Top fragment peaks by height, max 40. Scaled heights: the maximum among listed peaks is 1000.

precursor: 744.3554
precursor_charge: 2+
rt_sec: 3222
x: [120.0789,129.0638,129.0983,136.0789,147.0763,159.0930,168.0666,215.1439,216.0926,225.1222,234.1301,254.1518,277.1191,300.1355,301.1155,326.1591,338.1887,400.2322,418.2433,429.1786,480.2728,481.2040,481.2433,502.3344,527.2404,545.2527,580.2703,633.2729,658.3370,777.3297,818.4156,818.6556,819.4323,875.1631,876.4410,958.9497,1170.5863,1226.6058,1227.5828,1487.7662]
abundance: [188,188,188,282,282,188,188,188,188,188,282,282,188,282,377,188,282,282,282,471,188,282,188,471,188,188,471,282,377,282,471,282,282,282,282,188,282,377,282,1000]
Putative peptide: SSLEQISYVYGNQ
Match confidence: 0.99
Next best: none
PTMs: none; Formula: C65H98N16O24; Cleavages seen: 6 of 12; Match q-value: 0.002; Neutral mass: 1486.696 Da; Residues the ladder does not order: S1-Q5, S7-Y8, Y10-G11
Peak assignments:
580.2703,y5+
301.1155,y3-NH3+
658.3370,b6+
147.0763,y1+
481.2040,y4+
1227.5828,b11+
129.0638,y1-H2O+
527.2404,b5-H2O+
545.2527,b5+

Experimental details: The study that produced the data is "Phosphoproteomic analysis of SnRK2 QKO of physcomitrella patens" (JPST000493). Sample conditions: organism: Physcomitrella patens. Proteins were proteolysed with trypsin. The instrument in this experiment was TripleTOF 5600.